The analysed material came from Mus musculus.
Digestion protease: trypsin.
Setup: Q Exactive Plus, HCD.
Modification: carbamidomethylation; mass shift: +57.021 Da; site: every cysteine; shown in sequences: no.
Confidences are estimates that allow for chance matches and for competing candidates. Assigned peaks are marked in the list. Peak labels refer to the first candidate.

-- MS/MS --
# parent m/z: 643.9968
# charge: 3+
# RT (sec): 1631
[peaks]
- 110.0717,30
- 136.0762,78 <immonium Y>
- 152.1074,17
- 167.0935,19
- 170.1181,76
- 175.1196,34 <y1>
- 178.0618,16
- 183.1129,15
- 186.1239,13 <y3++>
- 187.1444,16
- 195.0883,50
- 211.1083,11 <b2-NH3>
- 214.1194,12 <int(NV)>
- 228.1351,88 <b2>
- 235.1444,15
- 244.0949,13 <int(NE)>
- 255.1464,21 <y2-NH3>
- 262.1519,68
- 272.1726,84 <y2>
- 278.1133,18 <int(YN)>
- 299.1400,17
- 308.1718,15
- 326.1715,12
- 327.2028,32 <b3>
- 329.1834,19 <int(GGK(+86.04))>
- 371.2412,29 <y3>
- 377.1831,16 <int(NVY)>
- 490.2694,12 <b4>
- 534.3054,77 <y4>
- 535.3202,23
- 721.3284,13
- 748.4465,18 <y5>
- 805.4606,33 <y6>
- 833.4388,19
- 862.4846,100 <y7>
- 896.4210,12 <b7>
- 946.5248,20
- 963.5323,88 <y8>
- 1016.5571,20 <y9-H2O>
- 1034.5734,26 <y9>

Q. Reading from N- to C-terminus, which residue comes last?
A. R = arginine.

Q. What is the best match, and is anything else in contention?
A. INVYYNEATGGK(+86.04)YVPR
Confidence: 90%